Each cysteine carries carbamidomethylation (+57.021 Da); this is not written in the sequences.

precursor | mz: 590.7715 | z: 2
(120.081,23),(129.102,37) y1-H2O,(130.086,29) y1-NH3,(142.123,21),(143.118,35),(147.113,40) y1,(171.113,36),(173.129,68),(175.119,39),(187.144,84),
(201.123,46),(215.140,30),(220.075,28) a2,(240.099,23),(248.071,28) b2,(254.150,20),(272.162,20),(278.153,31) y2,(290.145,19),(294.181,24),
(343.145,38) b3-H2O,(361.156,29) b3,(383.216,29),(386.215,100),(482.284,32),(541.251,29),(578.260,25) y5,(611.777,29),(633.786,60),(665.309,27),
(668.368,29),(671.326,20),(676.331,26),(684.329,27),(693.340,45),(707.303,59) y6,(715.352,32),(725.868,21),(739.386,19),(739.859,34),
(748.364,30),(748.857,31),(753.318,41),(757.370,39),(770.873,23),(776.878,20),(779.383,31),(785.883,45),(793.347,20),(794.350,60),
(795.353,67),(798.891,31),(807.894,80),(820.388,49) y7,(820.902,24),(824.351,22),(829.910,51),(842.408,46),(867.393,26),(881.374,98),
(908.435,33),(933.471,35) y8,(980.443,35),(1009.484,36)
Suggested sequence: CSLIENGEMK
Probability correct: 99%
Alternatives: none
Mass error: +1.7 ppm; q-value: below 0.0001; Residues the ladder does not order: C1-S2, N6-E8
Further peaks fit a co-eluting peptide: SLVGAYGQDDR (2+), giving y1 175.119, b2 201.123, y2 290.145, y6 753.318, y7 824.351, y8 881.374, y9 980.443

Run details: The sample originates from Moorella thermoacetica ATCC 39073. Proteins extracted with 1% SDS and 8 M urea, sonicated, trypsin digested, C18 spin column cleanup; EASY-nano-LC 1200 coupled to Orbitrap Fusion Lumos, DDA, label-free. The protein sample was treated with trypsin for digestion. For these measurements the instrument was Orbitrap Fusion Lumos and fragmentation was done by HCD.